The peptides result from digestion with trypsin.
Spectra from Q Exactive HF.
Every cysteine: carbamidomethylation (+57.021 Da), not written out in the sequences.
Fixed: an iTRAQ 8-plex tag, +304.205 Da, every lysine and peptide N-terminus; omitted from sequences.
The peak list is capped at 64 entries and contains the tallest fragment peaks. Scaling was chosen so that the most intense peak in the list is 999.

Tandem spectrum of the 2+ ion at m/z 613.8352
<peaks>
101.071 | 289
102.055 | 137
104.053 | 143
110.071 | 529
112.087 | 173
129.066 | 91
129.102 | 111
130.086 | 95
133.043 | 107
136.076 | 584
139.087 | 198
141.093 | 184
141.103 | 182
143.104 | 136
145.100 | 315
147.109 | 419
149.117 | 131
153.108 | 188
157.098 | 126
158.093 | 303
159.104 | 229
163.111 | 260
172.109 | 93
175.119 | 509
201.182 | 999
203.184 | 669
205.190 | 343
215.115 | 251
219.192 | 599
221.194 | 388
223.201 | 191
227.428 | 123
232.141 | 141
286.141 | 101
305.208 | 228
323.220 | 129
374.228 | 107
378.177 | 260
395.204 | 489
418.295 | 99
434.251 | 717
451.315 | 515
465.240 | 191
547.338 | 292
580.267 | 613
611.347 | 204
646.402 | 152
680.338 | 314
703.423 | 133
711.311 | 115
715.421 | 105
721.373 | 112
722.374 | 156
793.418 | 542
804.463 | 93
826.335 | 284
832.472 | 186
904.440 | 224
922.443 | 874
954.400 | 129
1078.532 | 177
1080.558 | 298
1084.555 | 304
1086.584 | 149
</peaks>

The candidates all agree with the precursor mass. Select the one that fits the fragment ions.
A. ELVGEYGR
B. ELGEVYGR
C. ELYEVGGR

Chosen: A (ELVGEYGR).

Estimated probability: 99%
Annotated peaks: y1 = 175.119; y2 = 232.141; y3 = 395.204; y6 = 680.338; y7 = 793.418; b1 = 434.251; b2 = 547.338; b3 = 646.402; b4 = 703.423; b5 = 832.472; y1-NH3 = 158.093; y2-NH3 = 215.115; y3-NH3 = 378.177; internal VGE = 286.141; imm E = 102.055; imm R-NH3 = 112.087; imm Y = 136.076